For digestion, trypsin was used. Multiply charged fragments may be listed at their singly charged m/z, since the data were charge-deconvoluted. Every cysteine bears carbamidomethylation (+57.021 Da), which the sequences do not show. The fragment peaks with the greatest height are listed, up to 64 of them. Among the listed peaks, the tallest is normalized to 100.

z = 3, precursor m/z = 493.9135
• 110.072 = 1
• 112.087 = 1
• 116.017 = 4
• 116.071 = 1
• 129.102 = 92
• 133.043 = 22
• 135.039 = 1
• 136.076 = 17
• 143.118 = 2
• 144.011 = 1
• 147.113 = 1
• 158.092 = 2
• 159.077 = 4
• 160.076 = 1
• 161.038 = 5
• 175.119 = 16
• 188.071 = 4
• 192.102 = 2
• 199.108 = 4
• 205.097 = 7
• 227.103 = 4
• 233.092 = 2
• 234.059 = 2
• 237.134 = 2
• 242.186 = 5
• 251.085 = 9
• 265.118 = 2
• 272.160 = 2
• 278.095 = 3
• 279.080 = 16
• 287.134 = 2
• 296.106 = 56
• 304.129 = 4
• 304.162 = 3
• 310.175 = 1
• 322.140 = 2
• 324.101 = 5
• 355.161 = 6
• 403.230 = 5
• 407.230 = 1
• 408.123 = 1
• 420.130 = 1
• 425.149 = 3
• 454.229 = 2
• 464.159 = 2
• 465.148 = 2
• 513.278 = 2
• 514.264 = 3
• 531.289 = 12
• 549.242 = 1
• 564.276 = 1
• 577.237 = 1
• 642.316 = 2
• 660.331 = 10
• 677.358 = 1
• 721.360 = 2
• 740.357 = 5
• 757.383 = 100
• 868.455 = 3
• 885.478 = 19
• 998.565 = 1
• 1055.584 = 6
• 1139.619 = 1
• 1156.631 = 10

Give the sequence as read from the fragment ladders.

The precursor ion at m/z 493.9135 carries charge 3+, so its neutral mass is 1478.719 Da.

From the C-terminus, the y series, with water plus one proton (19.018) as its origin:
y1 175.119: +156.101 = R
y2 304.162: +129.043 = E
y3 403.230: +99.068 = V
y4 531.289: +128.059 = Q
y5 660.331: +129.042 = E
y6 757.383: +97.052 = P
y7 885.478: +128.095 = K
y8 998.565: +113.087 = L/I
y9 1055.584: +57.019 = G
y10 1156.631: +101.047 = T
Last y -> MH+ (whole peptide): 323.09 = a gap consistent with C(+57.02) + Y

b ladder from the N-terminus, baseline proton = 1.007:
b2 324.101: +323.094 = a gap consistent with C(+57.02) + Y
b3 425.149: +101.048 = T

So far the sequence reads <323.094>TGLKPEQVER, with masses in place of the unread parts. L is written for L/I.

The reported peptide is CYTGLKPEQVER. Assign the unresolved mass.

323.094 Da is C[+57.0215]Y, whose residues add up to 323.094.
Total: 1478.719 Da calculated, 1478.719 Da from the precursor.

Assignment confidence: confident
Peaks accounted for: 112.087 = imm. R-NH3 | 133.043 = a1 | 136.076 = imm. Y | 158.092 = y1-NH3 | 159.077 = internal TG | 175.119 = y1 | 199.108 = internal PE-CO | 227.103 = internal PE | 242.186 = internal LK | 265.118 = internal YT | 272.160 = internal TGL | 287.134 = y2-NH3 | 296.106 = a2 | 304.129 = internal YTG-H2O | 304.162 = y2 | 322.140 = internal YTG | 324.101 = b2 | 355.161 = internal PEQ | 403.230 = y3 | 425.149 = b3 | 454.229 = internal PEQV | 464.159 = b4-H2O | 513.278 = y4-H2O | 514.264 = y4-NH3 | 531.289 = y4 | 642.316 = y5-H2O | 660.331 = y5 | 740.357 = y6-NH3 | 757.383 = y6 | 868.455 = y7-NH3 | 885.478 = y7 | 998.565 = y8 | 1055.584 = y9 | 1156.631 = y10